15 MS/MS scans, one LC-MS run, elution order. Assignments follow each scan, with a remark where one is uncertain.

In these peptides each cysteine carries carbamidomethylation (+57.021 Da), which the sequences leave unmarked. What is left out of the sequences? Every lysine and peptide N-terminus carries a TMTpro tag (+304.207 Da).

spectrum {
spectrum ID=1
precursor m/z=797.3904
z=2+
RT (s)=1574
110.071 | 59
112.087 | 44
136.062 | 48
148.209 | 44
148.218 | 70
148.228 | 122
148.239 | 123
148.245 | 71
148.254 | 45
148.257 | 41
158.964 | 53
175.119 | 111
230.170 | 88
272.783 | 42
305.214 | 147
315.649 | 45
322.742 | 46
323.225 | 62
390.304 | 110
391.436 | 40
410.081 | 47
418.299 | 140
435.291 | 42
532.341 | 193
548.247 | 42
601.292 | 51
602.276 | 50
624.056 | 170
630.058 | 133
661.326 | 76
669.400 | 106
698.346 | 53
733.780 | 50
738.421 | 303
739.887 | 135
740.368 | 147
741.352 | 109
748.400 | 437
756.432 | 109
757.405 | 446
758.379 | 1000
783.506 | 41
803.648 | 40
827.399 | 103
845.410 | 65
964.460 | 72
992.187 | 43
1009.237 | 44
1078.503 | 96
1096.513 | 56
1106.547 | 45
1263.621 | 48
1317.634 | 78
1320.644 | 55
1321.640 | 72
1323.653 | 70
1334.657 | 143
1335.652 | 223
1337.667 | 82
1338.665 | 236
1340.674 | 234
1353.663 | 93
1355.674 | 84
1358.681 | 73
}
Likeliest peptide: LNHS(ph)PPQSSSR
Conf.: 99%
PTMs: phosphorylation on S4; Precursor mass error: +1.9 ppm; Order not fixed by the main ion series: P6-S10
Peak assignments: 110.07 = immonium H; 112.09 = immonium R-NH3; 175.12 = y1; 305.21 = whole tag; 390.30 = a1; 418.30 = b1; 532.34 = b2; 661.33 = y6; 669.40 = b3; 738.42 = b4-H3PO4; 740.37 = y7-H2O; 741.35 = y7-NH3; 748.40 = p-H3PO4++; 758.38 = y7; 827.40 = y8-H3PO4; 964.46 = y9-H3PO4; 1078.50 = y10-H3PO4

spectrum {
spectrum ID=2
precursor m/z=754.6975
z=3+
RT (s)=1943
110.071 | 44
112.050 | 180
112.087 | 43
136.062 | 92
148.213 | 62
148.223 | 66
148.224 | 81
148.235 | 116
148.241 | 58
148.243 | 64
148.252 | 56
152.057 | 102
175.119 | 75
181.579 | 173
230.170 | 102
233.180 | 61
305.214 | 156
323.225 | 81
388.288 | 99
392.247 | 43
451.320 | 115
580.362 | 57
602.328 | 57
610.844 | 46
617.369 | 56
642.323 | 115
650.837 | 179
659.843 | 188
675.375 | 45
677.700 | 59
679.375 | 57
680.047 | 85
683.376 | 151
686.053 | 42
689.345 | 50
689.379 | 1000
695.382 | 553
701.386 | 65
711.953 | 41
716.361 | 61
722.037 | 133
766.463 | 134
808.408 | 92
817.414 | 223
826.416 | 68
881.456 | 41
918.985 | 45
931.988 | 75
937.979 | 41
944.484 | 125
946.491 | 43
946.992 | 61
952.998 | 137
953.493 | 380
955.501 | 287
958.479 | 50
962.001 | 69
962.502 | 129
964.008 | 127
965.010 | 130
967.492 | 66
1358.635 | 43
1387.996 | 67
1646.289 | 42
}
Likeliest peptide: SRSGS(ph)QGRTDS(ph)VEK
Conf.: 35%
Could also be: SRS(ph)GSQGRTDS(ph)VEK (prob. 20%); SRSGSQGRT(ph)DS(ph)VEK (prob. 20%); SRSGS(ph)QGRT(ph)DSVEK (prob. 5%); other (prob. 20%)
Peak assignments, assuming the first: 112.09 = immonium R-NH3; 305.21 = whole tag; 392.25 = b1; 451.32 = y1; 580.36 = y2; 602.33 = b9-H3PO4++; 617.37 = b3-H2O; 642.32 = b9-H2O++; 659.84 = b10-H3PO4++; 675.38 = b4-NH3; 722.04 = p-H3PO4+++; 946.49 = b7-H3PO4

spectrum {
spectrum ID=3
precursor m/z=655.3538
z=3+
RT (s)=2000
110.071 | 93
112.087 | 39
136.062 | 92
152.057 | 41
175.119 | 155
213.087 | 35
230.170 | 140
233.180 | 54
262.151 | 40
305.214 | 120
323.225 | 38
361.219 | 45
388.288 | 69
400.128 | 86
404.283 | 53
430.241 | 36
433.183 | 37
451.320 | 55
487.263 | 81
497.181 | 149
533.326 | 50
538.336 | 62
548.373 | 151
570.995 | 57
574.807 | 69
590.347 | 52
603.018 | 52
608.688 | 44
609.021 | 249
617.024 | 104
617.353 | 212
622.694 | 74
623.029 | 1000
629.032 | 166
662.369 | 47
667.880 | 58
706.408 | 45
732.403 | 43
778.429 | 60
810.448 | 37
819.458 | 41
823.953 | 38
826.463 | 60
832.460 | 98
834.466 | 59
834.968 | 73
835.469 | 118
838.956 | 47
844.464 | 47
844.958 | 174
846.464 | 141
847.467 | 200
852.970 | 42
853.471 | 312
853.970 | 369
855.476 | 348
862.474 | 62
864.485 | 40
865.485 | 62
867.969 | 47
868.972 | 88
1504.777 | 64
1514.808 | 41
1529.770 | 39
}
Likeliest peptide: VEEEKRGS(ph)VSR
Conf.: 90%
PTMs: phosphorylation on S8; Precursor mass error: +0.5 ppm; Order not fixed by the main ion series: E4-S8
Peak assignments: 112.09 = immonium R-NH3; 175.12 = y1; 262.15 = y2; 305.21 = whole tag; 361.22 = y3; 404.28 = b1; 430.24 = y4-H3PO4; 487.26 = y5-H3PO4; 533.33 = b2; 538.34 = y7-H3PO4++; 622.69 = p-H3PO4+++; 662.37 = b3

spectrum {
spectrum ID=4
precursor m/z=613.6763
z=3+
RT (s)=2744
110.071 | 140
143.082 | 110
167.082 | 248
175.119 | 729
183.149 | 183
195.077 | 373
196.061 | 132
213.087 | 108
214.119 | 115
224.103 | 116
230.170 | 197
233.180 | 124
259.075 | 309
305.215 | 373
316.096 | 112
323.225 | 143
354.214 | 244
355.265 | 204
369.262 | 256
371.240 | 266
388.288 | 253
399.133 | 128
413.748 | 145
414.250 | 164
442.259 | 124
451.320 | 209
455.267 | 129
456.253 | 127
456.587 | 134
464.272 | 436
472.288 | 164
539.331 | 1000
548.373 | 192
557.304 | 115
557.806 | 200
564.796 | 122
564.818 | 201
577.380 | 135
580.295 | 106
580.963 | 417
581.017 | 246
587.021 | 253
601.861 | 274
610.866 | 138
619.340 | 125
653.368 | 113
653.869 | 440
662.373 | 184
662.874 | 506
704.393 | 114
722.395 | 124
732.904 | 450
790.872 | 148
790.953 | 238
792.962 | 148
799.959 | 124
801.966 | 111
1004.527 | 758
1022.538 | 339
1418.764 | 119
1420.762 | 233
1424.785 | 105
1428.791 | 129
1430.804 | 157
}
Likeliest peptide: KPNAGGS(ph)PAPVR
Conf.: 90%
PTMs: phosphorylation on S7; Precursor mass error: +0.5 ppm; Order not fixed by the main ion series: P2-S7, P8-A9, P10-V11
Peak assignments: 175.12 = y1; 305.22 = whole tag; 354.21 = y3-NH3; 369.26 = b1++; 371.24 = y3; 539.33 = y5; 581.02 = p-H3PO4+++; 601.86 = b7-H3PO4++; 722.40 = y8-H3PO4; 1004.53 = y11-H3PO4

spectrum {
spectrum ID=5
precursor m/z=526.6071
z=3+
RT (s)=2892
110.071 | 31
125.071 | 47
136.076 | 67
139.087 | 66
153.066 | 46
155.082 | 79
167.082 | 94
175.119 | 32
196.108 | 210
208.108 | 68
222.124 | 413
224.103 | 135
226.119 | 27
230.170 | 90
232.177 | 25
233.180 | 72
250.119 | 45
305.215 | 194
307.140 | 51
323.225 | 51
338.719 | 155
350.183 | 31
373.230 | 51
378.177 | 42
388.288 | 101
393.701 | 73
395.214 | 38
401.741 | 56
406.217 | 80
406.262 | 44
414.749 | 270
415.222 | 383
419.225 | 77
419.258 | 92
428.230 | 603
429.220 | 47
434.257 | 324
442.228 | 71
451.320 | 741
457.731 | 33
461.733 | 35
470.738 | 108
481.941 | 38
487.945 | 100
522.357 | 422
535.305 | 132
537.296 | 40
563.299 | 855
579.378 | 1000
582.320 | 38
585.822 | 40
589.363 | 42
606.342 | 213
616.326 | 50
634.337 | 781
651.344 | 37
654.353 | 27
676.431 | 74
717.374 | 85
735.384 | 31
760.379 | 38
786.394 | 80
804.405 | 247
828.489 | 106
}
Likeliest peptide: EEATS(ph)PGAK
Conf.: 99%
PTMs: phosphorylation on S5; Precursor mass error: -0.0 ppm; Order not fixed by the main ion series: none
Peak assignments: 155.08 = internal PG; 226.12 = internal PGA; 305.22 = whole tag; 338.72 = y4++; 373.23 = y5-H3PO4++; 406.26 = a1; 434.26 = b1; 451.32 = y1; 522.36 = y2; 535.31 = a2; 563.30 = b2; 579.38 = y3; 606.34 = a3; 616.33 = b3-H2O; 634.34 = b3; 676.43 = y4; 717.37 = b4-H2O; 735.38 = b4; 804.41 = b5-H3PO4

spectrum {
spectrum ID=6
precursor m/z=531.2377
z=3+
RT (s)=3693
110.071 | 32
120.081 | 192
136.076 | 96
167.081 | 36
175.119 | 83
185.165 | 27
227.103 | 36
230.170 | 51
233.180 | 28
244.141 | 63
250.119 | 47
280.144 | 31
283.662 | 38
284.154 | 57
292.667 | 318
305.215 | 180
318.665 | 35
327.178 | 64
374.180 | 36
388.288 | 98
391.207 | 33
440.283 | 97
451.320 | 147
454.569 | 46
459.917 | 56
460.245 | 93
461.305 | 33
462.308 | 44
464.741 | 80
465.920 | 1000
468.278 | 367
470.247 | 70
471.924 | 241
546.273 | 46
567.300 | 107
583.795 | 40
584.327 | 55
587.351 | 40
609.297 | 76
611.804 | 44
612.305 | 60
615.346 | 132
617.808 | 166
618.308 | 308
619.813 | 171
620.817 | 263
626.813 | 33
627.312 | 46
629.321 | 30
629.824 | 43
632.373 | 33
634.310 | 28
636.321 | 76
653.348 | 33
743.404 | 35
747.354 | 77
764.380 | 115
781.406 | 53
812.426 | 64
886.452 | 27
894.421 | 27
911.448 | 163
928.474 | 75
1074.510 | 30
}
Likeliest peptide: NFT(ph)FAVS(ph)WR
Conf.: 80%
Could also be: other (prob. 20%)
Peak assignments: 120.08 = immonium F; 175.12 = y1; 305.22 = whole tag; 747.35 = b3; 894.42 = b4

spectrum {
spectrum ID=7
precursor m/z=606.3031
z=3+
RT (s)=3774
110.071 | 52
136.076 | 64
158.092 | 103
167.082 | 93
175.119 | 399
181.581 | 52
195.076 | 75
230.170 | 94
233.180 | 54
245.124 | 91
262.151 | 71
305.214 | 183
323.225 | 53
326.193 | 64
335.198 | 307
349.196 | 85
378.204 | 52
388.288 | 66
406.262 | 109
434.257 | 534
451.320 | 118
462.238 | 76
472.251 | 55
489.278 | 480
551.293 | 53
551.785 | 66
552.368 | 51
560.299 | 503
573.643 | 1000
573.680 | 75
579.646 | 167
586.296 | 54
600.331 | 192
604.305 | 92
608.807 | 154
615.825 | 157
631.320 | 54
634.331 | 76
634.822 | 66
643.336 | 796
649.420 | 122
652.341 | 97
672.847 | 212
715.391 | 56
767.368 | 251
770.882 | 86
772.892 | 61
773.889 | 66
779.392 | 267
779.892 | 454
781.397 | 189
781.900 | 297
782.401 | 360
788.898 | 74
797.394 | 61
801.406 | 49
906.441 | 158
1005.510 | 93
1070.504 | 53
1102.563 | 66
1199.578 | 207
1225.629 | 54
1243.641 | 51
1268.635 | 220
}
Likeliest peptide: EPS(ph)PVRYDNLSR
Conf.: 99%
PTMs: phosphorylation on S3; Precursor mass error: +1.8 ppm; Order not fixed by the main ion series: P2-S3, P4-V5, N9-L10
Peak assignments: 136.08 = immonium Y; 158.09 = y1-NH3; 175.12 = y1; 245.12 = y2-NH3; 262.15 = y2; 305.21 = whole tag; 406.26 = a1; 434.26 = b1; 462.24 = y7++; 472.25 = y4-NH3; 489.28 = y4; 551.29 = y9-H2O++; 551.79 = y9-NH3++; 560.30 = y9++; 573.64 = p-H3PO4+++; 586.30 = y5-H2O; 600.33 = b3-H3PO4; 604.31 = y5; 615.83 = b8-H3PO4++; 631.32 = internal PVRYD; 643.34 = y11-H3PO4++; 672.85 = b9-H3PO4++; 767.37 = y6; 906.44 = y7-NH3; 1005.51 = y8-NH3; 1102.56 = y9-NH3

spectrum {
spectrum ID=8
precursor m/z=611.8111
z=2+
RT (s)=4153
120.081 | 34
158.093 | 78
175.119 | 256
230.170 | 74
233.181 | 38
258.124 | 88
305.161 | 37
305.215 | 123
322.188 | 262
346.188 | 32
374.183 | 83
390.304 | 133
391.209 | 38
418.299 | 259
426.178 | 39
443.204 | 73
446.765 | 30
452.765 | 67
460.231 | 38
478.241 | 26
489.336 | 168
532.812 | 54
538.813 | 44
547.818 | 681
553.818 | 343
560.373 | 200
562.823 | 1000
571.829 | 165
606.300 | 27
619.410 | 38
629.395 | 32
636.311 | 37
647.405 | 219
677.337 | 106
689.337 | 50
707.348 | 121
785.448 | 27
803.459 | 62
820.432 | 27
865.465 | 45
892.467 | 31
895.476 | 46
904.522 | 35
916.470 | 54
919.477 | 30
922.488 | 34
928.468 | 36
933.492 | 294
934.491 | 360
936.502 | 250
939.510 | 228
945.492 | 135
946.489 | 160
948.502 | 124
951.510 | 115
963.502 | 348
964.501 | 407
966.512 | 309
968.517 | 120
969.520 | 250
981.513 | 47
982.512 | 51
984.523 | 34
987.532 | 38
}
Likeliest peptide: IAASSS(ph)FR
Conf.: 90%
Could also be: IAASS(ph)SFR (prob. 5%)
PTMs: phosphorylation on S6; Precursor mass error: -0.2 ppm; Order not fixed by the main ion series: S5-S6
Peak assignments, assuming the first: 120.08 = immonium F; 158.09 = y1-NH3; 175.12 = y1; 305.16 = y2-NH3; 305.22 = whole tag; 322.19 = y2; 390.30 = a1; 391.21 = y3-H3PO4; 418.30 = b1; 478.24 = y4-H3PO4; 489.34 = b2; 560.37 = b3; 562.82 = p-H3PO4++; 619.41 = a4; 629.40 = b4-H2O; 636.31 = y6-H3PO4; 647.41 = b4; 707.35 = y7-H3PO4; 803.46 = b6-H3PO4

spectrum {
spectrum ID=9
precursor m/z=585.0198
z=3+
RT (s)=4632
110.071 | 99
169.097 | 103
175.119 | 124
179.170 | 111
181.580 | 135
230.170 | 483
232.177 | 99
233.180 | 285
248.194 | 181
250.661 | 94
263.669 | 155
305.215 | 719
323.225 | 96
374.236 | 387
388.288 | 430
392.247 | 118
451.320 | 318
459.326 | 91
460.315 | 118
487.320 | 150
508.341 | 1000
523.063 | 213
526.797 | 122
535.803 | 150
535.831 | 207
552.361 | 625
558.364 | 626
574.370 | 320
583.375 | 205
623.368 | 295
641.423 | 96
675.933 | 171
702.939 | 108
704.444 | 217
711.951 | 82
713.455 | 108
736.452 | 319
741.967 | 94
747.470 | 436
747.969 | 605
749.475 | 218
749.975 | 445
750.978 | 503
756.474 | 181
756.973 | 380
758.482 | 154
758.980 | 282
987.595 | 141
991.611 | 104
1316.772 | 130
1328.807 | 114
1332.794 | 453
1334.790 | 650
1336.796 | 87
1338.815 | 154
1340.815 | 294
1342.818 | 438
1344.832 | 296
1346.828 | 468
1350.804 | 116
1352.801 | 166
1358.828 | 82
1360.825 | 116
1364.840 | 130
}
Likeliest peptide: S(ph)IKLDGK
Conf.: 99%
PTMs: phosphorylation on S1; Precursor mass error: +0.4 ppm; Order not fixed by the main ion series: I2-K3
Peak assignments: 305.22 = whole tag; 451.32 = y1; 460.32 = b3-H3PO4++; 487.32 = b2-H3PO4; 508.34 = y2; 552.36 = p-H3PO4+++; 574.37 = b5-H3PO4++; 623.37 = y3; 641.42 = y6++; 736.45 = y4

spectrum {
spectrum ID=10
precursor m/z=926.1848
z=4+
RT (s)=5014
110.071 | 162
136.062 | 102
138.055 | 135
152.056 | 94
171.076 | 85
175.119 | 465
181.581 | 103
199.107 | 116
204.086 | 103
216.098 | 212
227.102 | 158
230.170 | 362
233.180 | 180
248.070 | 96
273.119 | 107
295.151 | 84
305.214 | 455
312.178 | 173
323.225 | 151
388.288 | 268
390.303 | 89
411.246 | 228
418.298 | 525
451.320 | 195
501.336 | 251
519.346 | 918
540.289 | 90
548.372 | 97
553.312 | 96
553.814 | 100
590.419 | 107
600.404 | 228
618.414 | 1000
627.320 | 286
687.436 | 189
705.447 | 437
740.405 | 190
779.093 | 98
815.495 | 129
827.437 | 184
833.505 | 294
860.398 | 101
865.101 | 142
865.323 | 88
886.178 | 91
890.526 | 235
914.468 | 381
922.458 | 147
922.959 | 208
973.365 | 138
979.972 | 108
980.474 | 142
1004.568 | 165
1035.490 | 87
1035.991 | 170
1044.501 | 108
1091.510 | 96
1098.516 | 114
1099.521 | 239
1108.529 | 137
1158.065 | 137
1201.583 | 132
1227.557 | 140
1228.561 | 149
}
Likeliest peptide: LTVSQGNTS(ph)VQQDKSDES(ph)DSSLSEVHR
Conf.: 55%
Could also be: LTVSQGNTSVQQDKS(ph)DES(ph)DSSLSEVHR (prob. 35%)
Peak assignments, assuming the first: 110.07 = immonium H; 175.12 = y1; 216.10 = internal SQ; 273.12 = internal SQG; 295.15 = y2-NH3; 305.21 = whole tag; 312.18 = y2; 390.30 = a1; 411.25 = y3; 418.30 = b1; 501.34 = b2-H2O; 519.35 = b2; 540.29 = y4; 590.42 = a3; 600.40 = b3-H2O; 618.41 = b3; 627.32 = y5; 687.44 = b4-H2O; 705.45 = b4; 740.41 = y6; 815.50 = b5-H2O; 827.44 = y7; 833.51 = b5; 890.53 = b6; 914.47 = y8; 1004.57 = b7; 1098.52 = y10-H3PO4; 1227.56 = y11-H3PO4; 1228.56 = y11-H3PO4 iso1

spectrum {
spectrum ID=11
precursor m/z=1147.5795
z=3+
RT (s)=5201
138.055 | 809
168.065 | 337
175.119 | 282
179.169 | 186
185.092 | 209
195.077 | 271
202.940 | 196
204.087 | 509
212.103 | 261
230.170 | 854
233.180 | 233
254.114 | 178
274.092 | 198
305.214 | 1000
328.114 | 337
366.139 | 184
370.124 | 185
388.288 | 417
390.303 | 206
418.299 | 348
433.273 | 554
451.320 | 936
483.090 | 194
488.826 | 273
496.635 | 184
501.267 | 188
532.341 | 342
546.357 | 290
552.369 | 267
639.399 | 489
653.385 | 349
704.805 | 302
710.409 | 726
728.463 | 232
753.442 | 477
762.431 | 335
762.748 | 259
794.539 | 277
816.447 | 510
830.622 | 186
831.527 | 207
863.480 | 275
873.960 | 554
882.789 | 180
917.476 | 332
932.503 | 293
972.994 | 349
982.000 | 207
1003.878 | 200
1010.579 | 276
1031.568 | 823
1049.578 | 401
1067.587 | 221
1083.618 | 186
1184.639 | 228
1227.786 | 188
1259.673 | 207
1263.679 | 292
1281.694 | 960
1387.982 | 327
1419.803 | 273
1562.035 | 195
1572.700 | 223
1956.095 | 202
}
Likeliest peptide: GKLS(ph)AEENPDDSEVPSSSGINSTK
Conf.: 99%
PTMs: phosphorylation on S4; Precursor mass error: -0.3 ppm; Order not fixed by the main ion series: G1-K2, L3-V14, S18-I20
Peak assignments: 305.21 = whole tag; 328.11 = internal PDD; 451.32 = y1; 488.83 = b4-H3PO4++; 552.37 = y2; 639.40 = y3; 653.39 = b7-H3PO4++; 710.41 = b8-H3PO4++; 753.44 = y4; 794.54 = b2; 816.45 = b10-H3PO4++; 873.96 = b11-H3PO4++; 917.48 = b12-H3PO4++; 982.00 = b13-H3PO4++; 1010.58 = y7; 1184.64 = y9; 1263.68 = y10-H2O; 1281.69 = y10; 1419.80 = b8-H3PO4

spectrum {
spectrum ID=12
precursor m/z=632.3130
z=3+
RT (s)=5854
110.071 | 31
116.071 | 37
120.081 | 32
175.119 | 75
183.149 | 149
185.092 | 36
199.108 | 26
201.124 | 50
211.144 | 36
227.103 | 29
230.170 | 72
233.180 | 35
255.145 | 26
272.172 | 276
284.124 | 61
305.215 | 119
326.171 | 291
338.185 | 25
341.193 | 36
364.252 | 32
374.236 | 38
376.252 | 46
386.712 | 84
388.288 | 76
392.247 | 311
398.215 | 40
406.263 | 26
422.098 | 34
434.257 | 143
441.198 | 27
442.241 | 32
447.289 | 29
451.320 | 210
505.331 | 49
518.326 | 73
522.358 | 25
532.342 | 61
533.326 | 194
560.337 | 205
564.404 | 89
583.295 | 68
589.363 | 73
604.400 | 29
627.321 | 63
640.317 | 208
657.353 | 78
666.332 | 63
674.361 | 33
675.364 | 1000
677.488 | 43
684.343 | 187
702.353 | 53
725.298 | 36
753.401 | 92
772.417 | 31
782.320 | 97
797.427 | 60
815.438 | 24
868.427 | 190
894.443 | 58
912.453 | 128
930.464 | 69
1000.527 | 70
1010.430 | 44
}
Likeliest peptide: SPADPIDLGGQTS(ph)PR
Conf.: 95%
PTMs: phosphorylation on S13; Precursor mass error: +0.7 ppm; Order not fixed by the main ion series: P2-A3, G10-S13
Peak assignments: 175.12 = y1; 183.15 = internal PI-CO; 211.14 = internal PI; 255.15 = y2-NH3; 272.17 = y2; 284.12 = internal PAD; 305.22 = whole tag; 326.17 = internal DPI; 341.19 = y3-H3PO4; 364.25 = a1; 392.25 = b1; 441.20 = internal DPID; 442.24 = y4-H3PO4; 532.34 = a3; 560.34 = b3; 627.32 = y6-H3PO4; 657.35 = b4-H2O; 675.36 = b4; 684.34 = y7-H3PO4; 725.30 = y6; 772.42 = b5; 782.32 = y7; 797.43 = y8-H3PO4; 912.45 = y9-H3PO4; 1000.53 = b7; 1010.43 = y9

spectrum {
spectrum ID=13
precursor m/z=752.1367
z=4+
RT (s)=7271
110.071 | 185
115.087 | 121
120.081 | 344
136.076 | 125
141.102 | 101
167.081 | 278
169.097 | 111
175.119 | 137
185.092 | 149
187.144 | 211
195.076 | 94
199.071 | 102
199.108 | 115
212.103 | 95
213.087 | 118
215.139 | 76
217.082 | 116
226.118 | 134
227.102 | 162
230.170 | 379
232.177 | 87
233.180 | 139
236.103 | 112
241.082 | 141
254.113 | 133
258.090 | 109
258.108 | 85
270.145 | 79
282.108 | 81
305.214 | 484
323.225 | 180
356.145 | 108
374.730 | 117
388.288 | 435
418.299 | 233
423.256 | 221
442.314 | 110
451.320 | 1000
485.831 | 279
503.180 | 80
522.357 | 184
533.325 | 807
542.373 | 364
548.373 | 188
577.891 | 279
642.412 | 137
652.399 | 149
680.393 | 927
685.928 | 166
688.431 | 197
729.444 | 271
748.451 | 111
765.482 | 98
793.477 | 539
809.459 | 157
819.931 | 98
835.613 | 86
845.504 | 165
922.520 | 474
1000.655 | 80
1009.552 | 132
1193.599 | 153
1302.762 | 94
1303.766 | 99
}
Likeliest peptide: LDFIESDS(ph)PCSSEALSKK
Conf.: 98%
PTMs: phosphorylation on S8; Precursor mass error: -3.6 ppm; Order not fixed by the main ion series: D7-P9
Peak assignments: 120.08 = immonium F; 199.07 = internal ES-H2O; 217.08 = internal ES; 258.09 = internal PC; 305.21 = whole tag; 418.30 = b1; 442.31 = y2++; 451.32 = y1; 485.83 = y3++; 533.33 = b2; 542.37 = y4++; 577.89 = y5++; 642.41 = y6++; 652.40 = a3; 680.39 = b3; 685.93 = y7++; 729.44 = y8++; 765.48 = a4; 793.48 = b4; 809.46 = y9++; 922.52 = b5; 1009.55 = b6; 1193.60 = b8-H3PO4

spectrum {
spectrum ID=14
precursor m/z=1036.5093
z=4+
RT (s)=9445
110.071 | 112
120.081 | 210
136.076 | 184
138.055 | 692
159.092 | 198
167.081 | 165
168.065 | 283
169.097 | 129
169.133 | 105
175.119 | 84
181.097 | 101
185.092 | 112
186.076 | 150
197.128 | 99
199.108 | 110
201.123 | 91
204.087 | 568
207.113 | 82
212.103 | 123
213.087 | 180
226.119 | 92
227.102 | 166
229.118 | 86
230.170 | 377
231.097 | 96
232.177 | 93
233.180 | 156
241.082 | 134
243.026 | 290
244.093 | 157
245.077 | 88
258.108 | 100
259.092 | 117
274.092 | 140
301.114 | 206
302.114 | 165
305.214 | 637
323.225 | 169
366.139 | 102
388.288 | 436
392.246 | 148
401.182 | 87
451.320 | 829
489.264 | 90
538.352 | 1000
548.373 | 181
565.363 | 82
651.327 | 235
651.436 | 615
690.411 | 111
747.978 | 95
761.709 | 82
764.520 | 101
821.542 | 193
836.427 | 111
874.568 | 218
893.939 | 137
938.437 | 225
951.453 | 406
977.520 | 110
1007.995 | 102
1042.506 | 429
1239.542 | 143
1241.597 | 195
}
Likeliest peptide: SSGDGTEWDKDDLS(ph)PTAEVWDVDQGLISK
Conf.: 95%
PTMs: phosphorylation on S14; Precursor mass error: -2.6 ppm; Order not fixed by the main ion series: S2-D4, G5-E7, W8-D9, S14-Q24
Peak assignments: 159.09 = immonium W; 301.11 = internal DQG; 305.21 = whole tag; 392.25 = b1; 401.18 = internal VWD; 451.32 = y1; 538.35 = y2; 651.33 = b4; 651.44 = y3; 764.52 = y4; 821.54 = y5; 836.43 = b10++; 893.94 = b11++; 938.44 = b7; 951.45 = b12++; 1008.00 = b13++; 1042.51 = b14-H3PO4++; 1239.54 = b9; 1241.60 = b18-H3PO4++

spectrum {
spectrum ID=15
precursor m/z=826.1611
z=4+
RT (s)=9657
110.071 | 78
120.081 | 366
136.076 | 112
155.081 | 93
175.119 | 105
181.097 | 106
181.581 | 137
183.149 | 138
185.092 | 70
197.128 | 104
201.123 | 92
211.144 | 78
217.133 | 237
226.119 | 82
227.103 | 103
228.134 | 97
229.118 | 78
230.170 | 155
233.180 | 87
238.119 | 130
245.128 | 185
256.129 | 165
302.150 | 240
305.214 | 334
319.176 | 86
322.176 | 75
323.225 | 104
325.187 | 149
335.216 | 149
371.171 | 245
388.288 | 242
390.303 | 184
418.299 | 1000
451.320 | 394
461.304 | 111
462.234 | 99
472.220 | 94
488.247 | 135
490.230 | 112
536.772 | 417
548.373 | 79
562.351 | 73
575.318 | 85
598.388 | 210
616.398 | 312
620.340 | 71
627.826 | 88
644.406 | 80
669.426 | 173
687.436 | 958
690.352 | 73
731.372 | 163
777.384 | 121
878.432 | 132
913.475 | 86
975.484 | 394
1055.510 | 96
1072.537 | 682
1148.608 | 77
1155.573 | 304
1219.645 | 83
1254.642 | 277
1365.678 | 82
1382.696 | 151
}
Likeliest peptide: LPTAPFGCAPGTSFLQVT(ph)PPTSQNTTAR
Conf.: 99%
PTMs: phosphorylation on T18; Precursor mass error: -0.7 ppm; Order not fixed by the main ion series: P2-T3, P5-C8, P10-T18, Q23-A27
Peak assignments: 120.08 = immonium F; 155.08 = internal PG; 175.12 = y1; 217.13 = internal PF-CO; 226.12 = internal APG; 228.13 = internal QV; 238.12 = internal PGT-H2O; 245.13 = internal PF; 256.13 = internal PGT; 302.15 = internal PFG; 305.21 = whole tag; 390.30 = a1; 418.30 = b1; 488.25 = y9++; 490.23 = internal PGTSF; 536.77 = y10++; 598.39 = b3-H2O; 616.40 = b3; 627.83 = y12-H3PO4++; 669.43 = b4-H2O; 687.44 = b4; 690.35 = y6; 777.38 = y7; 878.43 = y8; 975.48 = y9; 1055.51 = y10-NH3; 1072.54 = y10; 1148.61 = b8; 1155.57 = y11-H3PO4; 1219.65 = b9; 1254.64 = y12-H3PO4; 1382.70 = y13-H3PO4

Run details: Species sampled: Homo sapiens. Experimental condition: material: cortical organoids. The digestion used trypsin. Fragmentation was carried out by HCD, with Orbitrap Fusion Lumos as the instrument.